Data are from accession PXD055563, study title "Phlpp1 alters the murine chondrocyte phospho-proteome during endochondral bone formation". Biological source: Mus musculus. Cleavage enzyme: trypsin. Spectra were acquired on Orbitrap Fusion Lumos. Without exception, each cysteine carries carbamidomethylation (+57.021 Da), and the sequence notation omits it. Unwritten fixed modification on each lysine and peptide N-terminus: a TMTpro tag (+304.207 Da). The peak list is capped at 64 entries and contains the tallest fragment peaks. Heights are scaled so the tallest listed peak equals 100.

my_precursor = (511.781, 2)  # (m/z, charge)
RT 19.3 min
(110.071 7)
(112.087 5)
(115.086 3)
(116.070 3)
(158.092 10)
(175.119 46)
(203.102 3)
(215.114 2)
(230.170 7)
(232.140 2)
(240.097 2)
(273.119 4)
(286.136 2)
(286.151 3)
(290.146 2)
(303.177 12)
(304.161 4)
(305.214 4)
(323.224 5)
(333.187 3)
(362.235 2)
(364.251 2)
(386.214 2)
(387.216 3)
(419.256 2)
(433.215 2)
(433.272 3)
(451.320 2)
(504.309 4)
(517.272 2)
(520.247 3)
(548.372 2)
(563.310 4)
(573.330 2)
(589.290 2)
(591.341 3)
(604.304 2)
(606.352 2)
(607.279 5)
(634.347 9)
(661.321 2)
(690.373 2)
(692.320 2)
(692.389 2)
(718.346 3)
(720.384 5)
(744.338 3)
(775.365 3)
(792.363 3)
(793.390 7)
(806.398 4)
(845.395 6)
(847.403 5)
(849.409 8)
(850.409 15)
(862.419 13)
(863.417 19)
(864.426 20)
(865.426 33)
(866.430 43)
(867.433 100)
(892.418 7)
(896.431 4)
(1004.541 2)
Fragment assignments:
m/z 175.119: y1
m/z 303.177: y3
m/z 158.092: y1-NH3
m/z 720.384: b5
m/z 112.087: R-NH3 immonium
m/z 504.309: b3
m/z 305.214: tag ion
m/z 591.341: b4
m/z 286.151: y3-NH3
m/z 433.272: b2
m/z 215.114: y2-NH3
m/z 573.330: b4-H2O
m/z 661.321: y7
m/z 692.389: a5
m/z 362.235: b1
m/z 232.140: y2
Candidate: GAASEAGR
Certainty: almost certain
Chemical formula: C35[13C]7H72N12[15N]2O15
Theoretical neutral mass: 1021.5477 Da
Matched intensity: 21%
Source protein: Protein FAM50A (Fam50a, Q9WV03)